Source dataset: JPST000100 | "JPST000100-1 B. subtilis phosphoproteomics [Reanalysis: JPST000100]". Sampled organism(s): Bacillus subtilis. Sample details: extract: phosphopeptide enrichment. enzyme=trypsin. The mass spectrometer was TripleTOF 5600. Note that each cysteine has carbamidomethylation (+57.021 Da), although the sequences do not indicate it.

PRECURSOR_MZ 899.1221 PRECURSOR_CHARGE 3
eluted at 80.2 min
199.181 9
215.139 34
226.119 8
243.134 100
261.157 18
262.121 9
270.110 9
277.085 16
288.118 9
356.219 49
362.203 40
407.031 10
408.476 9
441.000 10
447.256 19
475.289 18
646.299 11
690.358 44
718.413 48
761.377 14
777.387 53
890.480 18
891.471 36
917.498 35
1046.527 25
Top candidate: IELIASENFVSEAVM(ox)EAQGSVLTNK, highly likely
Formula: C116H191N29O42S; Calculated mass: 2694.3422 Da; Explained intensity: 59%; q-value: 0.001; Protein match: Serine hydroxymethyltransferase (glyA, P39148); Organism: Bacillus subtilis; Precursor neutral mass: 2694.344 Da; Order taken from the database: I1-E2, I4-E16, A17-Q18, G19-V21, N24-K25
Peak assignments: a2 = 215.139; b2 = 243.134; y2 = 261.157; internal-NF = 262.121; internal-ASE-H2O = 270.110; internal-M(ox)E = 277.085; internal-ASE = 288.118; b3 = 356.219; y3 = 362.203; y4 = 475.289; y7 = 718.413; y9 = 917.498